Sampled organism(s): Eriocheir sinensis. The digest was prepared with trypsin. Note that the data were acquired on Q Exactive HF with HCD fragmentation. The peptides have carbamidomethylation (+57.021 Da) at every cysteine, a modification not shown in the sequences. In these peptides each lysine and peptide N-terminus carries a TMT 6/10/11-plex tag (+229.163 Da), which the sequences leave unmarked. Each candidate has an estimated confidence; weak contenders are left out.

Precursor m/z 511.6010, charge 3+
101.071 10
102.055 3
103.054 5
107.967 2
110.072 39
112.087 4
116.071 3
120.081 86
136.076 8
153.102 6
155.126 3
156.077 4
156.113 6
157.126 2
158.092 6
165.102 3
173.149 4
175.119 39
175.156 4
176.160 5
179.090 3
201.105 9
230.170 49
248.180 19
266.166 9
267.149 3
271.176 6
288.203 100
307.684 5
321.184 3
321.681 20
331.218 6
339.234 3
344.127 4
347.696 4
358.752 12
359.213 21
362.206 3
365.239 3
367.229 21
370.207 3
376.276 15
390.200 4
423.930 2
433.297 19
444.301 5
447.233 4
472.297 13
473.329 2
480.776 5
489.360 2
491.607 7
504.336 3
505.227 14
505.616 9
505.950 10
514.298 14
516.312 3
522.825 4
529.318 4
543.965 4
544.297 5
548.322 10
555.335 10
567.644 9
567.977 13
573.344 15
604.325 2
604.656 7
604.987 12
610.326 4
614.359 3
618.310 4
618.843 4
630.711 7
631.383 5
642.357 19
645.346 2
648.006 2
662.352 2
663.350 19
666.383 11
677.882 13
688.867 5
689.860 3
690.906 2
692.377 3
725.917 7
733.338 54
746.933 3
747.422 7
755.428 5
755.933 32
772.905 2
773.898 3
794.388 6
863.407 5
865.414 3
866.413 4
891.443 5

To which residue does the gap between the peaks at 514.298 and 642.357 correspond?
The separation is 128.059, consistent with glutamine (Q) at residue mass 128.059.

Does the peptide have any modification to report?
Yes - deamidation on N7.

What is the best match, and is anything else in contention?
HFQPMDN(+0.98)GK, 99%

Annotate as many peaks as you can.
101.071 immonium Q | 110.072 immonium H | 120.081 immonium F | 230.170 tag ion | 321.681 b3 2+ | 339.234 a1 | 344.127 internal PMD | 367.229 b1 | 370.207 b4 2+ | 376.276 y1 | 433.297 y2 | 514.298 b2 | 548.322 y3 | 614.359 a3 | 642.357 b3 | 645.346 y4-H2O | 663.350 y4 | 794.388 y5 | 891.443 y6

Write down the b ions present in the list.
b1, b2, b3 and b4.

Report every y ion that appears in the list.
y1, y2, y3, y4, y5 and y6.

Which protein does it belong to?
PIgR (pigr, A0A7S8FJZ1), residues 217 to 225.